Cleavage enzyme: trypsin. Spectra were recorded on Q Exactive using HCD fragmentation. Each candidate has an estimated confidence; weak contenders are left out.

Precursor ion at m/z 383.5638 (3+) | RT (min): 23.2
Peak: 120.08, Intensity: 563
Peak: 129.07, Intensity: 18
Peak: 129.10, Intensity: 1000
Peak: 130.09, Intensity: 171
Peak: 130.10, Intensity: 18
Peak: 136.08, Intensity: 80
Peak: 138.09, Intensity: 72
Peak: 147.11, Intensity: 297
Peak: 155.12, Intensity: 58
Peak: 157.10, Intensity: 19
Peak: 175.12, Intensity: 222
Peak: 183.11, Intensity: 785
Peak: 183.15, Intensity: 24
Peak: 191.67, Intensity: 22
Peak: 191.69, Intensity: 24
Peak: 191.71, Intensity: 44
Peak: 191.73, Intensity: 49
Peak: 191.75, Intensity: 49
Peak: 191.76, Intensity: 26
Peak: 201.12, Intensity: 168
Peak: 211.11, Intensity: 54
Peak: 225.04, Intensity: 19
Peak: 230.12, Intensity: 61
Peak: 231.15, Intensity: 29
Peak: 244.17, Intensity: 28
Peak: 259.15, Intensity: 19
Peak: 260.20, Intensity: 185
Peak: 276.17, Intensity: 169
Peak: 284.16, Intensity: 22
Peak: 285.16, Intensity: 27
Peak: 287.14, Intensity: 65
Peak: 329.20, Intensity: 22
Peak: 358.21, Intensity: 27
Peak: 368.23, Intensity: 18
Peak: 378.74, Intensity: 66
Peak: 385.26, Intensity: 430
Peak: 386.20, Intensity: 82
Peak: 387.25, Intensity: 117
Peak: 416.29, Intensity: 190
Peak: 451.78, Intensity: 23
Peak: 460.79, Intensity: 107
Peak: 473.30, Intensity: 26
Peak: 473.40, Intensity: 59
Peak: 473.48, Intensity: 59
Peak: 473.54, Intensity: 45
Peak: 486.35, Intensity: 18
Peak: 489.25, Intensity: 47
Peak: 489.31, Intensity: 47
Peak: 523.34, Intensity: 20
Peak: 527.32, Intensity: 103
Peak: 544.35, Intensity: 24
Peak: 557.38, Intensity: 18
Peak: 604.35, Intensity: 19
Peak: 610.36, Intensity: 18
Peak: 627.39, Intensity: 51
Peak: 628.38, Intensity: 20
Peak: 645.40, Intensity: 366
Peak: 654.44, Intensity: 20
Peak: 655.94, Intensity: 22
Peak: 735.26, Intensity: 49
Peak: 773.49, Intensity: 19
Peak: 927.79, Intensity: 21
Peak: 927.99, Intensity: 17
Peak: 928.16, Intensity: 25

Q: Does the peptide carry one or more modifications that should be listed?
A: None.

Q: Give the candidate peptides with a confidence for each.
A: EVFKTQGVIK
How sure: 99%

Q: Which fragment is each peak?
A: imm(F) at 120.08, y1-18 at 129.10, y1-17 at 130.09, y1 at 147.11, a2 at 201.12, b2-18 at 211.11, y2 at 260.20, int(QGV) at 285.16, int(TQG) at 287.14, int(KTQ) at 358.21, y7-17^2 at 378.74, int(TQGV) at 386.20, y7^2 at 387.25, y4 at 416.29, y8-18^2 at 451.78, y8^2 at 460.79, y5-17 at 527.32, y5 at 544.35, y6-18 at 627.39, y6-17 at 628.38, y6 at 645.40, y7 at 773.49

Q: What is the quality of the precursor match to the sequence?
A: Calculation gives m/z 383.5606, hence an error of +8.2 ppm.

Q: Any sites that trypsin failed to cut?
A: 1, C-terminal to K4.

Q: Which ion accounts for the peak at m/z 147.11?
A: The m/z 147.11 peak is y1, meaning the last residue (K), charge 1+.

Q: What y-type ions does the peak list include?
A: y1, y2, y4, y5, y6, y7 and y8.